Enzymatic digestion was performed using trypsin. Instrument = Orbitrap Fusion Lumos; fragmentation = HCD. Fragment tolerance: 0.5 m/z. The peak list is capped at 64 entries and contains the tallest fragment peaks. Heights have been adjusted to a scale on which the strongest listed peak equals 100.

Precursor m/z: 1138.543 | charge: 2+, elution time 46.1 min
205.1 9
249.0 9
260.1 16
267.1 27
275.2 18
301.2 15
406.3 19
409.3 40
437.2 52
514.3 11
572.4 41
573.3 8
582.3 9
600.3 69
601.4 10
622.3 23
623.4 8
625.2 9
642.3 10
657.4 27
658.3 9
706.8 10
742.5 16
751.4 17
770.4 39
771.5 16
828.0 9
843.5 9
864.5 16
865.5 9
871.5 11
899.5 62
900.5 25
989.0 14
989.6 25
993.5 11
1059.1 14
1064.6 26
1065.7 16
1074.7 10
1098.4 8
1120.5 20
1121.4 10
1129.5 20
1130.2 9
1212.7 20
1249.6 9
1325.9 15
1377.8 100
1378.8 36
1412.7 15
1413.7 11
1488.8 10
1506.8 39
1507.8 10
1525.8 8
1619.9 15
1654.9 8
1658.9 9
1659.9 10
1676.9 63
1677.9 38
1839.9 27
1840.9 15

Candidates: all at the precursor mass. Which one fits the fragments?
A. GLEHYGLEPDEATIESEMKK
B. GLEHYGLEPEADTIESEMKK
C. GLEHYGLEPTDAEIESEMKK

C - GLEHYGLEPTDAEIESEMKK. b and y ion matches: 23 for A, 23 for B and 26 for C.

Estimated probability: 99%
Labelled peaks: [(275.2, "y2"), (406.3, "y3"), (409.3, "a4"), (437.2, "b4"), (572.4, "a5"), (582.3, "b5-H2O"), (600.3, "b5"), (601.4, "b5 13C"), (622.3, "y5"), (623.4, "y5 13C"), (657.4, "b6"), (658.3, "b6 13C"), (742.5, "a7"), (751.4, "y6"), (770.4, "b7"), (771.5, "b7 13C"), (828.0, "b15 2+"), (864.5, "y7"), (865.5, "y7 13C"), (871.5, "a8"), (899.5, "b8"), (900.5, "b8 13C"), (989.0, "y17 2+"), (993.5, "y8"), (1064.6, "y9"), (1065.7, "y9 13C"), (1129.5, "p-H2O 2+"), (1212.7, "b11"), (1377.8, "y12"), (1378.8, "y12 13C"), (1412.7, "b13"), (1413.7, "b13 13C"), (1488.8, "y13-H2O"), (1506.8, "y13"), (1525.8, "b14"), (1619.9, "y14"), (1654.9, "b15"), (1658.9, "y15-H2O"), (1659.9, "y15-NH3"), (1676.9, "y15"), (1677.9, "y15 13C"), (1839.9, "y16"), (1840.9, "y16 13C")]